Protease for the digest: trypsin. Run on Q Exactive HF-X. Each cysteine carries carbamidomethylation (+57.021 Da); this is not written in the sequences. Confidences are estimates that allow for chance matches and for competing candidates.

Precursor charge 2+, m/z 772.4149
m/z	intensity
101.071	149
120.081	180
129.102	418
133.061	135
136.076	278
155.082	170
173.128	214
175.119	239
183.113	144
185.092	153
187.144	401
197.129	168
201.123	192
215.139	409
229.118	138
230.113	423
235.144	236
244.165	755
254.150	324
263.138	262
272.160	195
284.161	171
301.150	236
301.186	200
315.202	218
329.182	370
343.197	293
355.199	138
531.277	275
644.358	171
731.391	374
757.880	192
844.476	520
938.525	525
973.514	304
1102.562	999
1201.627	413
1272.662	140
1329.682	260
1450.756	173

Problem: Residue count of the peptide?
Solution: The peptide has 15 residues.

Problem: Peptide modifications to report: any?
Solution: No, none.

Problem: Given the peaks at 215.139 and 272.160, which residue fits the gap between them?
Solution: The interval measures 57.021 and matches glycine (G), residue mass 57.021.

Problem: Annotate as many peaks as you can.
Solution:
y2+ +PK 244.17
y5+ +SAE 531.28
y6+ +I 644.36
y7+ +S 731.39
y8+ +I 844.48
y9+ +E 973.51
y10+ +E 1102.56
y11+ +V 1201.63
y12+ +A 1272.66
y13+ +G 1329.68
b2+ +IT 215.14
b3+ +G 272.16
b4+ +A 343.20
y1-H2O+ 129.10
y3-H2O+ 355.20
b2-H2O+ 197.13
b3-H2O+ 254.15
a2+ 187.14
a4+ 315.20
int IS-CO 173.13
int IS-H2O 183.11
int IS 201.12
int VE 229.12
int TGA 230.11
int TGAV 329.18

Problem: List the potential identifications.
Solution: ITGAVEEISISAEPK
P(correct): 0.99

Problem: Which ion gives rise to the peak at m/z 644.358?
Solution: m/z 644.358 represents y6+, namely the last 6 residues (ISAEPK), charge 1+.

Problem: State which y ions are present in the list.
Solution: y2, y5, y6, y7, y8, y9, y10, y11, y12 and y13.

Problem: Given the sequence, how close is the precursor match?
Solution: theoretical_mz=772.4143; error=+0.7 ppm.